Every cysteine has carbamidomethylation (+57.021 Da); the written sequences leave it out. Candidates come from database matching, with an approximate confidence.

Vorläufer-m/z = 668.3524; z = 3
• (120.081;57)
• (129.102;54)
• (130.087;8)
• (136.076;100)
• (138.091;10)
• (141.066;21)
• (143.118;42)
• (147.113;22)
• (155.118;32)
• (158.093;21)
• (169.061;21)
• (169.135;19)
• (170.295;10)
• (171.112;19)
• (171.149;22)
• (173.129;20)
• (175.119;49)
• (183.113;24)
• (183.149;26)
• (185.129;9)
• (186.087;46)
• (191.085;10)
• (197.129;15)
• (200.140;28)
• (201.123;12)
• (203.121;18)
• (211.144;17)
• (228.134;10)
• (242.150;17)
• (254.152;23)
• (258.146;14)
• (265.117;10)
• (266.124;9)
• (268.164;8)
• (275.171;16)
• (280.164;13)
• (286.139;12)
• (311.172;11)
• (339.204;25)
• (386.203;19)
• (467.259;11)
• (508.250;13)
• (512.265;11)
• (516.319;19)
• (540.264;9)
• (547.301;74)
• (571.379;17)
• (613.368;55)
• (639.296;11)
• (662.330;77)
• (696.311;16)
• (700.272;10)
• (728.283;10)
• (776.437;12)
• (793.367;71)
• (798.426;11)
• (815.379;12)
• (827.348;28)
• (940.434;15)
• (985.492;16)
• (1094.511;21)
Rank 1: MSALHQFLGLEYPLQQK
Match confidence: 99%
PTMs: none | Theoretical neutral mass: 2002.0346 Da | Precursor error: +0.4 ppm | Share of listed intensity explained: 33% | Bonds covered: 8 of 16 | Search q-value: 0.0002 | Order taken from the database: M1-H5, Q6-F7, L8-G9, L10-E11, L14-Q15
Peak assignments: 120.08 is Imm-F | 129.10 is y(1)-H2O+ | 130.09 is y(1)-NH3+ | 136.08 is Imm-Y | 138.09 is y(2)++ | 147.11 is y(1)+ | 191.09 is a(2)+ | 258.15 is y(2)-NH3+ | 275.17 is y(2)+ | 339.20 is internal PLQ | 386.20 is y(3)-NH3+ | 512.27 is a(5)+ | 516.32 is y(4)+ | 540.26 is b(5)+ | 613.37 is y(5)+ | 776.44 is y(6)+ | 815.38 is b(7)+ | 985.49 is b(9)+

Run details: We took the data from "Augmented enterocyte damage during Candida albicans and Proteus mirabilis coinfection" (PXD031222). Organisms in this study: Candida albicans and Proteus mirabilis HI4320. Sample conditions: strain: HI4320; medium: KBM cell culture medium; treatment: none (unconditioned medium); time: 5 h. The protease used was trypsin. Acquired on Q Exactive HF.